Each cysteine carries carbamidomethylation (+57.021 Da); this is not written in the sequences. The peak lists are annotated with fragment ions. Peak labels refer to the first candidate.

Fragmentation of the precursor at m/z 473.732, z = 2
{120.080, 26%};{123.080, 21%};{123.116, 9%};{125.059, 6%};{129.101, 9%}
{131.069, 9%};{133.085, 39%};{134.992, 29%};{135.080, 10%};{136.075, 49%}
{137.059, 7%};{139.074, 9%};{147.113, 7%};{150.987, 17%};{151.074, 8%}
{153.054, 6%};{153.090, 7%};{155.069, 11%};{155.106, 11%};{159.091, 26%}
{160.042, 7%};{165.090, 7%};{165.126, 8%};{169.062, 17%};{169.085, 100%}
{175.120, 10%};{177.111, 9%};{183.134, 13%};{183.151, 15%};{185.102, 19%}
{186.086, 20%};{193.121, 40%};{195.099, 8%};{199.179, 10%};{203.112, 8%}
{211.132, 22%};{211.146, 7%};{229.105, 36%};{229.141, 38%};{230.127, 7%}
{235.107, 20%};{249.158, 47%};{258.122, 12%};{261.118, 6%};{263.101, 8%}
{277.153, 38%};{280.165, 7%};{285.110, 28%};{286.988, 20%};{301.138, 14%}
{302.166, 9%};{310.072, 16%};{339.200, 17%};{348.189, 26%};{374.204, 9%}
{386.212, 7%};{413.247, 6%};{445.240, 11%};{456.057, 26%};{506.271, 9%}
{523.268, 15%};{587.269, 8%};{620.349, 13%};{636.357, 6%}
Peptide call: unassigned

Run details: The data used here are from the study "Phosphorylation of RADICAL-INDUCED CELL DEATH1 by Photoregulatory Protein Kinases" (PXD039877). Sample species: Arabidopsis thaliana. Recorded for this sample: material: recombinant GST-RCD1 protein; extract: TiO2 phosphopeptide enrichment. The protein sample was treated with trypsin for digestion. Fragment spectra were generated by HCD and measured on Q Exactive HF.